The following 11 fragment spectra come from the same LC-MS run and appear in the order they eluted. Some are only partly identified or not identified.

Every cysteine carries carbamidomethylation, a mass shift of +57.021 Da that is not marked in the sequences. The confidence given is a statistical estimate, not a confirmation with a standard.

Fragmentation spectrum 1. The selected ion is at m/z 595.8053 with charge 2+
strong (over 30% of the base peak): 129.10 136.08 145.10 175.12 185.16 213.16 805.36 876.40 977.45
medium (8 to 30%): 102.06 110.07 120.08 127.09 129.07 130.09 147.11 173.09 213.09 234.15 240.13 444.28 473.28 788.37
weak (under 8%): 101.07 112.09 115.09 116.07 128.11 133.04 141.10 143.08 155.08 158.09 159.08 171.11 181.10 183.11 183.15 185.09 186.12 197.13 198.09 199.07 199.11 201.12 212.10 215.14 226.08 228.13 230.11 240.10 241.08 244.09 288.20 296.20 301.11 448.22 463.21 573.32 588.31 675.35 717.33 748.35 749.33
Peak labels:
y1: 175.12
y2: 288.20
y4: 473.28
y5: 588.31
y6: 748.35
y7: 805.36
y8: 876.40
y9: 977.45
b2: 213.16
b7: 717.33
y1-NH3: 158.09
b3-H2O: 296.20
a2: 185.16
internal-AG-CO: 101.07
internal-AG: 129.07
internal-TA-CO: 145.10
internal-TA-H2O: 155.08
internal-TA: 173.09
internal-VT-H2O: 183.11
internal-VT: 201.12
internal-TAG-H2O: 212.10
internal-TAG: 230.11
internal-DNA: 301.11
imm R-NH3: 112.09
imm C(cam): 133.04
Assignment: LVTAGCDNAIR at M+1 [high, 99%]
Cleavages seen: 8 of 10

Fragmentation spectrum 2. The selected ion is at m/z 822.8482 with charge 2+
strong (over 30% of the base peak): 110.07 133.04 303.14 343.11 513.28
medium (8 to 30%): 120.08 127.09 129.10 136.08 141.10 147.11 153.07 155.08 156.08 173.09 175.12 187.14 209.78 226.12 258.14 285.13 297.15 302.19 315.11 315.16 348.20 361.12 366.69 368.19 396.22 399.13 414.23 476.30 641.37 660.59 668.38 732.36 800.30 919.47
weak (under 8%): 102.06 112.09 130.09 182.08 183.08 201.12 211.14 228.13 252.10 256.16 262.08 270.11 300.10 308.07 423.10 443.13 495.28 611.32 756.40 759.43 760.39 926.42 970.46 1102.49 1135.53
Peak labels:
y2: 303.14
y4: 513.28
y5: 641.37
y6: 756.40
y7: 919.47
y9: 1135.53
b3: 361.12
y2-H2O: 285.13
b2-H2O: 183.08
b3-H2O: 343.11
a1: 102.06
a2: 173.09
internal-PI: 211.14
internal-CM[Oxidation]: 308.07
internal-PIH: 348.20
internal-CM[Oxidation]D: 423.10
internal-KPIH: 476.30
imm H: 110.07
imm F: 120.08
imm C(cam): 133.04
imm Y: 136.08
Assignment: EACM[Oxidation]DTYDKPIHF at M+2 [high, 99%]
Cleavages seen: 7 of 12

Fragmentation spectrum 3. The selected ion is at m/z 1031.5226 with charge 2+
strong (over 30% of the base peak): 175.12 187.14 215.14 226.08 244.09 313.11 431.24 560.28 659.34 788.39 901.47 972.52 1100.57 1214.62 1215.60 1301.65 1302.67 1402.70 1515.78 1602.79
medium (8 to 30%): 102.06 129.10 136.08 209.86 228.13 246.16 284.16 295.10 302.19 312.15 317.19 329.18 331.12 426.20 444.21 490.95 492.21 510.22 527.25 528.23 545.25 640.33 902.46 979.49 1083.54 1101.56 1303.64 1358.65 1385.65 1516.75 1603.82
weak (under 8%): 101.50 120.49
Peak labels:
y1: 175.12
y2: 246.16
y3: 317.19
y4: 431.24
y5: 560.28
y6: 659.34
y7: 788.39
y8: 901.47
y9: 972.52
y10: 1100.57
y11: 1214.62
y12: 1301.65
y13: 1402.70
y14: 1515.78
y15: 1602.79
b2: 215.14
b3: 329.18
b5: 545.25
y10-NH3: 1083.54
y13-NH3: 1385.65
b3-NH3: 312.15
b5-H2O: 527.25
b5-NH3: 528.23
b6-H2O: 640.33
a2: 187.14
internal-NE-H2O: 226.08
internal-LN: 228.13
internal-NE: 244.09
internal-NES-H2O: 313.11
internal-NES: 331.12
internal-LNES: 444.21
imm E: 102.06
Assignment: TLNESLTSNQALEVENAAR at M+2 [high, 99%]
Cleavages seen: 17 of 18

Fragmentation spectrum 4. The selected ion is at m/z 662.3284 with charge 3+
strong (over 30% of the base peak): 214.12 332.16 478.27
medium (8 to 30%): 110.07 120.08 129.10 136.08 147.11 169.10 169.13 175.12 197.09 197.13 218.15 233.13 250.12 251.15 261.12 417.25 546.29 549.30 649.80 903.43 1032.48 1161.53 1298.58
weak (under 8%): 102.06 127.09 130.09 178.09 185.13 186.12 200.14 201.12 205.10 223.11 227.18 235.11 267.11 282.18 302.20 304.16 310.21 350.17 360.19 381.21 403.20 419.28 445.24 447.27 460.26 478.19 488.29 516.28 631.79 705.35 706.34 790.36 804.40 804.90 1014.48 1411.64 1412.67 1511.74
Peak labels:
y1: 175.12
y2: 304.16
y3: 417.25
y4: 546.29
y6: 790.36
y7: 903.43
y8: 1032.48
y9: 1161.53
y10: 1298.58
y10 2+: 649.80
y11 2+: 706.34
y13 2+: 804.40
b2: 214.12
y8-H2O: 1014.48
b2-NH3: 197.09
a2: 186.12
internal-PVI: 310.21
internal-YPV: 360.19
internal-PVIH: 447.27
internal-PVIHEE: 705.35
imm E: 102.06
imm H: 110.07
imm Y: 136.08
y13 2+ isotope: 804.90
Assignment: VNYPVIHEEIEDEIER at M+1 [high, 99%]
Cleavages seen: 12 of 15

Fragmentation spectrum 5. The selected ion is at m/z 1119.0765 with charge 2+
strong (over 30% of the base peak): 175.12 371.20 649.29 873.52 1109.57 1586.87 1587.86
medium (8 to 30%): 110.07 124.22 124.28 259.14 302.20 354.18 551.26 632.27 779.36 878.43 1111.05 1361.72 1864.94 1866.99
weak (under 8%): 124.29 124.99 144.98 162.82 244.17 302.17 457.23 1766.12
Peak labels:
y1: 175.12
y9: 873.52
y18: 1864.94
b3: 371.20
b5: 649.29
y2-NH3: 259.14
b3-NH3: 354.18
b5-NH3: 632.27
precursor-NH3 2+: 1109.57
Assignment: RVDYDGNSNVIESAGILGVTR at M+2 [low, 60%]

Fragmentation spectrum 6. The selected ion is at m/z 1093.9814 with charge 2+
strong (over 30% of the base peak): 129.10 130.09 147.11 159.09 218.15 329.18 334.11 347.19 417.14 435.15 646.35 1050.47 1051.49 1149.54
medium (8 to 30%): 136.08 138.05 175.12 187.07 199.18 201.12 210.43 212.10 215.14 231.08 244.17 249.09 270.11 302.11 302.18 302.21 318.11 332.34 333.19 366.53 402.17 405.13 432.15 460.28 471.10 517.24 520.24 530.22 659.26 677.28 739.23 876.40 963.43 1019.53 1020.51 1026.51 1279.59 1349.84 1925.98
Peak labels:
y1: 147.11
y2: 218.15
y3: 347.19
y4: 460.28
y5: 646.35
y7: 876.40
y8: 963.43
y9: 1050.47
y10: 1149.54
b2: 187.07
b3: 334.11
b4: 435.15
b6: 677.28
y1-H2O: 129.10
y1-NH3: 130.09
y2-NH3: 201.12
y3-H2O: 329.18
b3-CH4SO: 270.11
b4-H2O: 417.14
b5-H2O: 530.22
b6-H2O: 659.26
internal-TL: 215.14
internal-M[Oxidation]T-H2O: 231.08
internal-M[Oxidation]T: 249.09
internal-DW: 302.11
internal-SSDD: 405.13
imm W: 159.09
Assignment: DAM[Oxidation]TLETEEVSSDDWIEAK at M+2 [high, 99%]
Cleavages seen: 13 of 18

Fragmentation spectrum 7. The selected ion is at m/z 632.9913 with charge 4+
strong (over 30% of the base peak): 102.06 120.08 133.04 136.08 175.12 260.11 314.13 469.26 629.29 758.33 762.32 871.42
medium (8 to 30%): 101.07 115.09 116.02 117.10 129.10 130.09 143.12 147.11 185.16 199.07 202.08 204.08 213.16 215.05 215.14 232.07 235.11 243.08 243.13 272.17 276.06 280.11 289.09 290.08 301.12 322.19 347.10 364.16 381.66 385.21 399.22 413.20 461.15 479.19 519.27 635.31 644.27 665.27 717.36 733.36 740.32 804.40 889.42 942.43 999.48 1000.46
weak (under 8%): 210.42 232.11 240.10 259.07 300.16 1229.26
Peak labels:
y1: 175.12
y2: 322.19
y3: 469.26
y4: 629.29
y5: 758.33
y6: 871.42
y8: 999.48
b2: 260.11
y5-H2O: 740.32
a2: 232.11
internal-QGD: 301.12
internal-CEG: 347.10
internal-CQGD: 461.15
imm Q: 101.07
imm E: 102.06
imm F: 120.08
imm C(cam): 133.04
Assignment: VCQGDCDSNSDCEGALECFFR at M+3 [medium, 70%]; or VCQGDCDSN[Deamidated]SDCEGALECFFR at M+2 [very low, 15%]

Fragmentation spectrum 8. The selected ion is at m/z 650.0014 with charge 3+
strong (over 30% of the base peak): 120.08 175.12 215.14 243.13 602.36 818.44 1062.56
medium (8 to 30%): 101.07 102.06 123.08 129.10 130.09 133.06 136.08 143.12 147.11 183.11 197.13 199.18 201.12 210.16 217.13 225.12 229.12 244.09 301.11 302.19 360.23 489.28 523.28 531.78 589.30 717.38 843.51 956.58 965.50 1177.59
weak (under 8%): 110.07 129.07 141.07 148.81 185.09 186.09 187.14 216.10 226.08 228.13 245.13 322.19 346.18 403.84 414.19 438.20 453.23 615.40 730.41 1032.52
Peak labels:
y1: 175.12
y3: 360.23
y4: 489.28
y5: 602.36
y6: 717.38
y7: 818.44
y8: 965.50
y9: 1062.56
y9 2+: 531.78
y10: 1177.59
y10 2+: 589.30
b2: 243.13
y9-NH3 2+: 523.28
b2-H2O: 225.12
b4-H2O: 453.23
a1: 102.06
a2: 215.14
internal-QG: 186.09
internal-LD-CO: 201.12
internal-DQ-CO: 216.10
internal-PF-CO: 217.13
internal-LD: 229.12
internal-DQ: 244.09
internal-PF: 245.13
internal-DQG: 301.11
internal-PFT: 346.18
internal-LDQG: 414.19
imm Q: 101.07
imm F: 120.08
Assignment: ELLDQGIDPFTDIEGKR at M+2 [high, 99%]
Cleavages seen: 10 of 16

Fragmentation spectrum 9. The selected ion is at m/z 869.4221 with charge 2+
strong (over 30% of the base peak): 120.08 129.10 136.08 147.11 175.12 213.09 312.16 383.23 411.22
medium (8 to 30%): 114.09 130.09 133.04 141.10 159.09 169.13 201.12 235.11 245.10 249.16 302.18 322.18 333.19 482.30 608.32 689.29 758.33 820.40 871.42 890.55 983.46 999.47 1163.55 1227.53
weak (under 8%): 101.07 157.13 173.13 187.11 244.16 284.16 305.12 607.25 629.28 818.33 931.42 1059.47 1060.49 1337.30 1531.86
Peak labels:
y1: 147.11
y2: 333.19
y5: 608.32
y7: 820.40
y8: 983.46
y10: 1227.53
b3: 312.16
b4: 411.22
y1-H2O: 129.10
y1-NH3: 130.09
y10-CH4SO: 1163.55
a2: 169.13
a3: 284.16
a4: 383.23
internal-PD: 213.09
internal-PM[Oxidation]: 245.10
imm F: 120.08
imm Y: 136.08
imm W: 159.09
Assignment: VPDVVPM[Oxidation]YPDAGFWK at M+1 [high, 99%]
Cleavages seen: 8 of 14

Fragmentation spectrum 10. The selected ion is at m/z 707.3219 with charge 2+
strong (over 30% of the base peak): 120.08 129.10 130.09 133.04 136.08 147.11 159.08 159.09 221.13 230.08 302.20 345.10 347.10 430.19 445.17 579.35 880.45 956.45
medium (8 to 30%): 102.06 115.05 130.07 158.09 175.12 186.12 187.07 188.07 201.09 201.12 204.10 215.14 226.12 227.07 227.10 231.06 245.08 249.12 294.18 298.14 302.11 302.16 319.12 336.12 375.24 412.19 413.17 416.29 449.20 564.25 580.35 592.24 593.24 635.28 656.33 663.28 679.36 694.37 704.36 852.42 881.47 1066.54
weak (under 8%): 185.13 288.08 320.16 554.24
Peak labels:
y1: 147.11
y4: 416.29
y5: 579.35
y6: 694.37
y7: 880.45
y8: 1066.54
b2: 187.07
b3: 347.10
y1-H2O: 129.10
y1-NH3: 130.09
a2: 159.08
internal-DYG: 336.12
internal-DYGL: 449.20
imm C(cam): 133.04
imm Y: 136.08
imm W: 159.09
Assignment: DACWWDYGLVK at M+1 [high, 99%]
Cleavages seen: 7 of 10

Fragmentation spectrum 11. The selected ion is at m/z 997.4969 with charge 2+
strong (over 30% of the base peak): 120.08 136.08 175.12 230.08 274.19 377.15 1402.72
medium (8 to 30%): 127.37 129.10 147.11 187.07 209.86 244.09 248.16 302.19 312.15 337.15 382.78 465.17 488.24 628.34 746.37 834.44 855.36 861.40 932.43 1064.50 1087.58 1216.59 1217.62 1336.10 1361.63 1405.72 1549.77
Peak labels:
y1: 175.12
y2: 274.19
y6: 746.37
y7: 861.40
y9: 1087.58
y12: 1402.72
y13: 1549.77
b2: 187.07
b3: 244.09
imm F: 120.08
Assignment: GEGSLFSVELLDQTQDVR at M+1 [high, 99%]
Cleavages seen: 9 of 17

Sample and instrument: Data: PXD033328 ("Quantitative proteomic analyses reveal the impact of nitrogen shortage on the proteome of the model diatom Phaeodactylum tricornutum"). Biological source: Phaeodactylum tricornutum. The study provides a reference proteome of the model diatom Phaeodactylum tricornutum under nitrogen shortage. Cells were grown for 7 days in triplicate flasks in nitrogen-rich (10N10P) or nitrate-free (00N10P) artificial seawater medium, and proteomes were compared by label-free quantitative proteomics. 20 µg protein stacked in NuPAGE gel, in-gel trypsin digestion, tip-based strong cation exchange into 4 fractions, C18 desalting; nanoLC (Reprosil C18, 140 min gradient) on Q Exactive HF, data-dependent MS/MS. The sample: strain: Pt1 CCMP2561; material: cells; time: 7 days. Digest: trypsin. Fragment spectra were generated by HCD and measured on Q Exactive HF.